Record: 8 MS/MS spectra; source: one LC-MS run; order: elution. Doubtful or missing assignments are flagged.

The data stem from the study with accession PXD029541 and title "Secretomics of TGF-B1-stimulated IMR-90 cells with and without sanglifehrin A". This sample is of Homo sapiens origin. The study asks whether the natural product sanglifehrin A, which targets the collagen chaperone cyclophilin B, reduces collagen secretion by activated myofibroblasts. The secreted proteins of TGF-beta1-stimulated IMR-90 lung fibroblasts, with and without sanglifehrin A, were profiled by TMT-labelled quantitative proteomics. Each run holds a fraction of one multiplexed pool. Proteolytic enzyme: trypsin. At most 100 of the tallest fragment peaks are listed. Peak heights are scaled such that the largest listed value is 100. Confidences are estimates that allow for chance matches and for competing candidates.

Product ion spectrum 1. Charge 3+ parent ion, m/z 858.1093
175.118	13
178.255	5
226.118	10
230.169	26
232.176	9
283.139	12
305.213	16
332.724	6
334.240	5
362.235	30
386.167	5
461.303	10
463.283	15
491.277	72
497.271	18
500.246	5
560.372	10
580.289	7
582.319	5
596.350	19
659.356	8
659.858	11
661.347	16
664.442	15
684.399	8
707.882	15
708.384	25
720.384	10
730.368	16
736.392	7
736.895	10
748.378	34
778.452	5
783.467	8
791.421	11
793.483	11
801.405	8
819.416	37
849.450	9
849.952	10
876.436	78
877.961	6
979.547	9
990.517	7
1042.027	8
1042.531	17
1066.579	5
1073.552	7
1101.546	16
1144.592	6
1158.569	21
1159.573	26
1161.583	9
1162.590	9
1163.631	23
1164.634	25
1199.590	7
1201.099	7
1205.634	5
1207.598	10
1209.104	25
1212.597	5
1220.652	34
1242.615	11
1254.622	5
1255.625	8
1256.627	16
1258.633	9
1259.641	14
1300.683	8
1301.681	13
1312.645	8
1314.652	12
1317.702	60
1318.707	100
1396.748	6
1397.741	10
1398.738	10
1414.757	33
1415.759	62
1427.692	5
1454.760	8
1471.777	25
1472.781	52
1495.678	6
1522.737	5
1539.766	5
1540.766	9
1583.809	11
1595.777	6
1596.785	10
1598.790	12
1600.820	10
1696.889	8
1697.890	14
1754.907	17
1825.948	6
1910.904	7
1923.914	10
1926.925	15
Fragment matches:
- 175.118: y1
- 226.118: int. PQ
- 283.139: int. GPQ
- 305.213: intact tag
- 332.724: y3++
- 334.240: a1
- 362.235: b1
- 386.167: int. P[Oxidation]GSAG
- 463.283: a2
- 491.277: b2
- 582.319: y8++
- 659.356: y10++
- 659.858: y10++ M+1
- 661.347: b4
- 664.442: y3
- 707.882: y11++
- 708.384: y11++ M+1
- 720.384: a5
- 730.368: b5-H2O
- 736.392: y12++
- 736.895: y12++ M+1
- 748.378: b5
- 791.421: y13-H2O++
- 793.483: y4
- 801.405: b6-H2O
- 819.416: b6
- 876.436: b7
- 979.547: y6
- 1066.579: y7
- 1073.552: a9
- 1101.546: b9
- 1158.569: b10
- 1159.573: b10 M+1
- 1163.631: y8
- 1164.634: y8 M+1
- 1220.652: y9
- 1255.625: b11
- 1300.683: y10-NH3
- 1317.702: y10
- 1396.748: y11-H2O
- 1397.741: y11-NH3
- 1398.738: y11-NH3 M+1
- 1414.757: y11
- 1454.760: y12-NH3
- 1471.777: y12
- 1696.889: y14
- 1697.890: y14 M+1
Match: [TMTpro]-GEP[Oxidation]GSAGPQGPPGPSGEEGK[TMTpro]R
Est. probability: 75%
Precursor neutral mass: 2571.306 Da

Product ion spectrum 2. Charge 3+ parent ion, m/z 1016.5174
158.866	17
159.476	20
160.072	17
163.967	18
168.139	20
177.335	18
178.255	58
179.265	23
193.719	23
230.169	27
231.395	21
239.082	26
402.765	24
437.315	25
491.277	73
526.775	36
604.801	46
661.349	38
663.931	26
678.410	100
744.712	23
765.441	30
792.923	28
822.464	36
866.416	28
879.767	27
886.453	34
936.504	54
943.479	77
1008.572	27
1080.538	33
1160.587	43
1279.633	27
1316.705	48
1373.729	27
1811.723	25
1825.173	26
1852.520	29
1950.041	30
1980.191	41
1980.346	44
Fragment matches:
- 491.277: b2
- 604.801: b10++
- 661.349: b4
- 678.410: y4
- 765.441: y5
- 822.464: y6
- 866.416: b16++
- 886.453: b6
- 936.504: y7
- 943.479: b7
- 1080.538: b8
- 1279.633: b11
- 1316.705: y11
- 1373.729: y12
Match: [TMTpro]-GEP[Oxidation]GPQGHAGAQGPP[Oxidation]GPP[Oxidation]GINGSP[Oxidation]GGK[TMTpro]
Est. probability: 65%
Precursor neutral mass: 3046.530 Da

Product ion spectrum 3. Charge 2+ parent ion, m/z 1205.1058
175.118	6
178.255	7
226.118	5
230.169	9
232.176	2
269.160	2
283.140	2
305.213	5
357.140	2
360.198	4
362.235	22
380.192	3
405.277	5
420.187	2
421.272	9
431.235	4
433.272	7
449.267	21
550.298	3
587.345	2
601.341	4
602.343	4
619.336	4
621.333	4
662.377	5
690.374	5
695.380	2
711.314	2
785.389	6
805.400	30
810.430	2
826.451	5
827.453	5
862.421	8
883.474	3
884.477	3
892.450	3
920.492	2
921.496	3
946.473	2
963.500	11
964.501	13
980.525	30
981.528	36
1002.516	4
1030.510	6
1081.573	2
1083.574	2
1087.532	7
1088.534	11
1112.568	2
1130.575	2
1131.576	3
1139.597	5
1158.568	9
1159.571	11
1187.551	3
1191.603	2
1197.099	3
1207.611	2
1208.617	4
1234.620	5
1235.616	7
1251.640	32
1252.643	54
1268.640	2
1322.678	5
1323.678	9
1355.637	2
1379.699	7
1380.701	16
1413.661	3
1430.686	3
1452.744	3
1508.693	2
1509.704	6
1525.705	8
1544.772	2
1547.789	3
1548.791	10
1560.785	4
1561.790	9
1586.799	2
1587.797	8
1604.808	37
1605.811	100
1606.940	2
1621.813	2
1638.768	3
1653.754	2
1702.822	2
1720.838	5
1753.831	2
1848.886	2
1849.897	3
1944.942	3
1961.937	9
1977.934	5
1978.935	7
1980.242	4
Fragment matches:
- 175.118: y1
- 226.118: int. GPA
- 283.140: int. GPQ
- 305.213: intact tag
- 357.140: int. P[Oxidation]GAD
- 360.198: y3
- 362.235: b1
- 380.192: int. PGPQ
- 421.272: a2
- 431.235: y4
- 449.267: b2
- 550.298: int. PGPQGI
- 601.341: y6
- 619.336: b4
- 662.377: a5
- 690.374: b5
- 805.400: b6
- 826.451: y8
- 827.453: y8 M+1
- 862.421: b7
- 883.474: y9
- 884.477: y9 M+1
- 963.500: y10-NH3
- 964.501: y10-NH3 M+1
- 980.525: y10
- 981.528: y10 M+1
- 1002.516: a9
- 1030.510: b9
- 1081.573: y11
- 1087.532: b10
- 1130.575: a11
- 1158.568: b11
- 1159.571: b11 M+1
- 1234.620: y13-NH3
- 1235.616: y13-NH3 M+1
- 1251.640: y13
- 1322.678: y14
- 1379.699: y15
- 1547.789: y17
- 1586.799: y18-H2O
- 1587.797: y18-NH3
- 1604.808: y18
- 1702.822: y19-NH3
- 1961.937: b20-NH3
Match: [TMTpro]-GSP[Oxidation]GADGPAGAP[Oxidation]GTPGPQGIAGQR
Est. probability: 75%
Precursor neutral mass: 2408.197 Da

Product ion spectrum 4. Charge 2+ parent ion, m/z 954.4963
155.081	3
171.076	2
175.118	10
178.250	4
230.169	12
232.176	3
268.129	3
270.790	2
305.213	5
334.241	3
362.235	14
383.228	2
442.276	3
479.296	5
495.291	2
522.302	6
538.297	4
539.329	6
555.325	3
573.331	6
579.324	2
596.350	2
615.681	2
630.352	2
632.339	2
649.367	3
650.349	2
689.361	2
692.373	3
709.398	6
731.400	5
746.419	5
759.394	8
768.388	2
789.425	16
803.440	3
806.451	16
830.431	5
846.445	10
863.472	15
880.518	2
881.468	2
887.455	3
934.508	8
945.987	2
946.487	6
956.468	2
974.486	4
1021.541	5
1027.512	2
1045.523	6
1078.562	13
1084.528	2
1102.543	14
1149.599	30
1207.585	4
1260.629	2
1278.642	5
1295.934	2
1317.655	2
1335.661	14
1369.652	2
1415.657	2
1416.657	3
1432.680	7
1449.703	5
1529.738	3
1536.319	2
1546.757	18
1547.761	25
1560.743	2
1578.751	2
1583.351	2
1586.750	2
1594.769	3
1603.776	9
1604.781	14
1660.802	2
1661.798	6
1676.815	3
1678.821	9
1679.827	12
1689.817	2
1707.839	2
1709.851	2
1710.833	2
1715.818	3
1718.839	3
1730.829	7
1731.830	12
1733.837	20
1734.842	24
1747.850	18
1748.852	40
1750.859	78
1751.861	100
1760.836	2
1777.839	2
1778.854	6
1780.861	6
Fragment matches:
- 175.118: y1
- 268.129: int. GPP[Oxidation]
- 305.213: intact tag
- 334.241: a1
- 362.235: b1
- 442.276: y4
- 522.302: y5-NH3
- 539.329: y5
- 555.325: b3-H2O
- 573.331: b3
- 579.324: y6-NH3
- 596.350: y6
- 630.352: b4
- 692.373: y7-NH3
- 709.398: y7
- 731.400: a5
- 759.394: b5
- 789.425: y8-NH3
- 806.451: y8
- 830.431: b6
- 846.445: y9-NH3
- 863.472: y9
- 887.455: b7
- 934.508: y10
- 945.987: p-NH3++
- 946.487: a8
- 956.468: b8-H2O
- 974.486: b8
- 1021.541: y11
- 1027.512: b9-H2O
- 1045.523: b9
- 1078.562: y12
- 1084.528: b10-H2O
- 1102.543: b10
- 1149.599: y13
- 1260.629: y14-H2O
- 1278.642: y14
- 1317.655: y15-H2O
- 1335.661: y15
- 1369.652: b13
- 1432.680: y16-NH3
- 1449.703: y16
- 1529.738: y17-NH3
- 1546.757: y17
- 1547.761: y17 M+1
- 1603.776: b16-NH3
- 1604.781: b16-NH3 M+1
Match: [TMTpro]-GPNGEAGSAGPP[Oxidation]GPPGLR
Est. probability: 75%
Precursor neutral mass: 1906.978 Da

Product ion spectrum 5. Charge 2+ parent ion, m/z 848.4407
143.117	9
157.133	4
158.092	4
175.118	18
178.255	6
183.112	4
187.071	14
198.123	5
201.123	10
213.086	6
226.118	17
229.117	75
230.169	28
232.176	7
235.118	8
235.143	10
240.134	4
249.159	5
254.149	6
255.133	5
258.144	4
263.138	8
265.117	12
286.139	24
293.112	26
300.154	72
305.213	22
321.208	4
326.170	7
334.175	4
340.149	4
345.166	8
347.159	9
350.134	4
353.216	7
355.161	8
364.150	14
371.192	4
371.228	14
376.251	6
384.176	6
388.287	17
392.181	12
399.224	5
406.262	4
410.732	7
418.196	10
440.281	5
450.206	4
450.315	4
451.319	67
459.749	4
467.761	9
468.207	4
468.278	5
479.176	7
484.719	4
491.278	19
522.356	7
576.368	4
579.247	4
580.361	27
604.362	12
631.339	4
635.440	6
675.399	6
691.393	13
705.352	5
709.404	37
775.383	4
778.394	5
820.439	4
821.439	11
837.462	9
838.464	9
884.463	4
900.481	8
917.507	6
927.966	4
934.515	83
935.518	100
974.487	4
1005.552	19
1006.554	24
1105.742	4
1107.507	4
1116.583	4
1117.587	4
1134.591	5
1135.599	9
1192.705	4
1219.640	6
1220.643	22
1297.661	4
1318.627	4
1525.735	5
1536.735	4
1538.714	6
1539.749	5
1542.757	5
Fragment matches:
- 201.123: a2
- 229.117: b2
- 286.139: int. DAV
- 300.154: b3
- 305.213: intact tag
- 334.175: int. AVY
- 355.161: int. PQE
- 364.150: int. YEA
- 371.228: a4
- 392.181: int. VYE
- 399.224: b4
- 451.319: y1
- 580.361: y2
- 691.393: y3-H2O
- 709.404: y3
- 820.439: y4-NH3
- 837.462: y4
- 838.464: y4 M+1
- 934.515: y5
- 1005.552: y6
- 1116.583: y7-H2O
- 1117.587: y7-H2O M+1
- 1134.591: y7
- 1297.661: y8
Match: IDAVYEAPQEEK[TMTpro]
Est. probability: 99%
Elemental formula: C69[13C]7H119N15[15N]2O26; Mass error: -1.1 ppm; Precursor neutral mass: 1694.867 Da; Order not shown by the fragments: I1-D2

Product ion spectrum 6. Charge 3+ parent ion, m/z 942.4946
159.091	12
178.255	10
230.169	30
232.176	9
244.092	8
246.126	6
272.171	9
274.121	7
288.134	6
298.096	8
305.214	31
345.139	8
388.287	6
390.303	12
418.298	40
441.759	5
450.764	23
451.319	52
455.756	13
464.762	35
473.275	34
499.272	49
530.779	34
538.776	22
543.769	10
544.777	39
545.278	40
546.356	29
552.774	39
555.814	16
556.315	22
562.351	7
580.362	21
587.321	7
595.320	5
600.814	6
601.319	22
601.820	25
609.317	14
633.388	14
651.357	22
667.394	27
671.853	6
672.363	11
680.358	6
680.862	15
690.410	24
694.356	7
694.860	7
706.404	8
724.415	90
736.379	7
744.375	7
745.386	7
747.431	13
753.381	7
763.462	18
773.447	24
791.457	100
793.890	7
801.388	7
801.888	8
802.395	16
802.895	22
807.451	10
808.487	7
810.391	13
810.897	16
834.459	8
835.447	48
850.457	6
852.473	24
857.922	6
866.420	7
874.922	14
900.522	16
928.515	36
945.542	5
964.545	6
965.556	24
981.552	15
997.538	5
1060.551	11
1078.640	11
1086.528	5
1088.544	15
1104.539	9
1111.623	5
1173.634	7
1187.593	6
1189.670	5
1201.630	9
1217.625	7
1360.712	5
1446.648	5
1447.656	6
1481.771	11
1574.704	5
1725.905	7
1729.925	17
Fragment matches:
- 159.091: imm(W)
- 244.092: int. DQ
- 246.126: int. C[Carbamidomethyl]L-CO
- 274.121: int. C[Carbamidomethyl]L
- 298.096: int. HC[Carbamidomethyl]
- 305.214: intact tag
- 345.139: int. TDQ
- 390.303: a1
- 418.298: b1
- 451.319: y1
- 455.756: b6-H2O++
- 464.762: b6++
- 544.777: b7++
- 545.278: b7++ M+1
- 546.356: b2
- 562.351: y2-H2O
- 580.362: y2
- 601.319: b8++
- 601.820: b8++ M+1
- 633.388: b3
- 667.394: y3
- 690.410: b4
- 706.404: y4-H2O
- 724.415: y4
- 763.462: a5
- 773.447: b5-H2O
- 791.457: b5
- 801.388: b11-H2O++
- 801.888: b11-H2O++ M+1
- 810.391: b11++
- 810.897: b11++ M+1
- 834.459: y5-H2O
- 835.447: y5-NH3
- 852.473: y5
- 900.522: a6
- 928.515: b6
- 965.556: y6
- 1060.551: a7
- 1078.640: y7
- 1088.544: b7
- 1173.634: a8
- 1189.670: y8-NH3
- 1201.630: b8
Match: [TMTpro]-LQSGTHC[Carbamidomethyl]LW[Oxidation]TDQLLQGSEK[TMTpro]
Est. probability: 55%
Precursor neutral mass: 2824.462 Da

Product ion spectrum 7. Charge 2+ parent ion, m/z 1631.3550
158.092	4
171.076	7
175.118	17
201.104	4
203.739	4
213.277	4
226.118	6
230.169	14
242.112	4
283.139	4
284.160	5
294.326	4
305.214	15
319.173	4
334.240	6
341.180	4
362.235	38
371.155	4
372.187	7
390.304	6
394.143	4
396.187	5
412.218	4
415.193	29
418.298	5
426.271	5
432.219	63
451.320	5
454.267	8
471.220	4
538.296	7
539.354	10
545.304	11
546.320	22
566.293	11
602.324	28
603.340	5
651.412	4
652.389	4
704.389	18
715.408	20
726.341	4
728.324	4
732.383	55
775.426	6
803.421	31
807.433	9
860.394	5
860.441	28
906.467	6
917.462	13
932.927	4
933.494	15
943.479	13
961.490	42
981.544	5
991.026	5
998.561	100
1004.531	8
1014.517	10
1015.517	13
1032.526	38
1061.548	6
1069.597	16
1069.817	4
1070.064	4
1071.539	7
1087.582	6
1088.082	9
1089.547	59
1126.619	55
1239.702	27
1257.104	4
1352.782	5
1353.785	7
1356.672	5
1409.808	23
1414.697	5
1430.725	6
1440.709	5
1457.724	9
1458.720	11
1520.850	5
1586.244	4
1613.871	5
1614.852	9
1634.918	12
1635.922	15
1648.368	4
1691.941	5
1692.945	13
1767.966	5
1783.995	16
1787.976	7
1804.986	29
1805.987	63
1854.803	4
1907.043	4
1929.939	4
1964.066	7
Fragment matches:
- 158.092: y1-NH3
- 171.076: int. P[Oxidation]G
- 175.118: y1
- 226.118: int. PQ
- 242.112: int. PSG
- 283.139: int. GPQ
- 284.160: int. P[Oxidation]GI
- 305.214: intact tag
- 319.173: y3
- 334.240: a1
- 341.180: int. GLP[Oxidation]G
- 362.235: b1
- 371.155: int. PSGE
- 396.187: int. P[Oxidation]GPQ
- 415.193: y4-NH3
- 432.219: y4
- 454.267: int. P[Oxidation]GILG
- 545.304: y5
- 546.320: b3
- 566.293: int. P[Oxidation]GPQGL
- 602.324: y6
- 603.340: b4
- 704.389: a5
- 715.408: y7
- 732.383: b5
- 775.426: a6
- 803.421: b6
- 860.441: b7
- 933.494: a8
- 943.479: b8-H2O
- 961.490: b8
- 998.561: y10
- 1004.531: a9
- 1014.517: b9-H2O
- 1015.517: b9-H2O M+1
- 1032.526: b9
- 1061.548: a10
- 1069.597: y11
- 1071.539: b10-H2O
- 1089.547: b10
- 1126.619: y12
- 1239.702: y13
- 1352.782: y14
- 1353.785: y14 M+1
- 1356.672: b13
- 1409.808: y15
- 1457.724: b14
- 1458.720: b14 M+1
- 1520.850: y16-NH3
- 1634.918: y17
- 1635.922: y17 M+1
- 1691.941: y18
- 1787.976: y19-NH3
- 1804.986: y19
- 1805.987: y19 M+1
Match: [TMTpro]-GPSGEAGTAGPP[Oxidation]GTP[Oxidation]GPQGLLGAP[Oxidation]GILGLP[Oxidation]GSR
Est. probability: 70%
Precursor neutral mass: 3260.695 Da

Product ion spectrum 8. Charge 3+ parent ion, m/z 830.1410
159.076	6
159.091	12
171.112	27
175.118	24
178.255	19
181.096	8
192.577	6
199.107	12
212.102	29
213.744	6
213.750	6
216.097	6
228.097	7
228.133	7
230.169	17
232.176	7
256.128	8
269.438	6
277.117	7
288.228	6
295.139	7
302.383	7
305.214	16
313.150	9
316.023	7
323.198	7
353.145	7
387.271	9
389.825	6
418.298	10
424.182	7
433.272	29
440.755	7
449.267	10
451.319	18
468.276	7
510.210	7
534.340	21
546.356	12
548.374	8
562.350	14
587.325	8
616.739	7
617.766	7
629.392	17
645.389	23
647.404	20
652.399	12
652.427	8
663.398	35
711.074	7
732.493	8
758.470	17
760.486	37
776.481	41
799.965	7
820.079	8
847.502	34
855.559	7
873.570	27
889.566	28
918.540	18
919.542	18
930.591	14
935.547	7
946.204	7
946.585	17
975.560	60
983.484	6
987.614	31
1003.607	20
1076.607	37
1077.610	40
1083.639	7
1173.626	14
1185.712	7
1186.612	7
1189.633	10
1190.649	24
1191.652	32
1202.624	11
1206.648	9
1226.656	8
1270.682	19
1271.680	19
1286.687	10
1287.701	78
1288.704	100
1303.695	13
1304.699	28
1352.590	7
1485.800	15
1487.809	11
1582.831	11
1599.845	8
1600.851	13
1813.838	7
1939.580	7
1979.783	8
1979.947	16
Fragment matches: no ion series assigned
Match: unidentified
Precursor neutral mass: 2487.401 Da